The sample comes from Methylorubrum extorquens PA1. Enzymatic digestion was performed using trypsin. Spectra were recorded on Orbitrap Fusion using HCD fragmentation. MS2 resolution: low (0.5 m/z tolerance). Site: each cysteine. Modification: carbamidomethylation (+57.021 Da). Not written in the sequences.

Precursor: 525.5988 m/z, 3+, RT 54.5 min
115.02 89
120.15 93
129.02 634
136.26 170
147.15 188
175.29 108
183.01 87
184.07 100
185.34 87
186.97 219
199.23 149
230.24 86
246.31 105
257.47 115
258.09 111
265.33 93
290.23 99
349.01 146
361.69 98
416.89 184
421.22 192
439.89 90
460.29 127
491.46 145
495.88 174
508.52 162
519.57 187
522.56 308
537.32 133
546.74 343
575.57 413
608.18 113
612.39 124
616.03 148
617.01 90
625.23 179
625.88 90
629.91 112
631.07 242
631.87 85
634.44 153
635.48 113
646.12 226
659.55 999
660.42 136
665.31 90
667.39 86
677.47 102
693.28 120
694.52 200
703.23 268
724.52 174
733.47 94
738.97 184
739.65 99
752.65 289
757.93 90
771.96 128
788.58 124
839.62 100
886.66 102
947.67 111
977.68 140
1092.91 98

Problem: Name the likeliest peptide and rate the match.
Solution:
1. AGEGPADAFRLDEVK | near certain

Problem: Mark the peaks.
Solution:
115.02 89 ?
120.15 93 imm. F
129.02 634 b2
136.26 170 ?
147.15 188 y1
175.29 108 ?
183.01 87 ?
184.07 100 ?
185.34 87 ?
186.97 219 ?
199.23 149 ?
230.24 86 ?
246.31 105 y2
257.47 115 ?
258.09 111 b3
265.33 93 ?
290.23 99 ?
349.01 146 ?
361.69 98 ?
416.89 184 ?
421.22 192 ?
439.89 90 ?
460.29 127 ?
491.46 145 ?
495.88 174 ?
508.52 162 ?
519.57 187 ?
522.56 308 ?
537.32 133 ?
546.74 343 y9(2+)
575.57 413 ?
608.18 113 ?
612.39 124 ?
616.03 148 ?
617.01 90 ?
625.23 179 ?
625.88 90 ?
629.91 112 ?
631.07 242 y11(2+)
631.87 85 ?
634.44 153 ?
635.48 113 ?
646.12 226 ?
659.55 999 y12(2+)
660.42 136 ?
665.31 90 b13(2+)
667.39 86 ?
677.47 102 ?
693.28 120 ?
694.52 200 ?
703.23 268 ?
724.52 174 ?
733.47 94 ?
738.97 184 ?
739.65 99 ?
752.65 289 y14(2+)
757.93 90 ?
771.96 128 ?
788.58 124 ?
839.62 100 ?
886.66 102 ?
947.67 111 ?
977.68 140 y8
1092.91 98 ?

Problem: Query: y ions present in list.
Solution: y1, y2, y8, y9, y11, y12 and y14.

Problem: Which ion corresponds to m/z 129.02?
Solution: The signal at m/z 129.02 is annotated b2: the first 2 residues (AG), charge 1+.

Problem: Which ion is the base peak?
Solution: m/z 659.55 is y12(2+): the last 12 residues (GPADAFRLDEVK), charge 2+.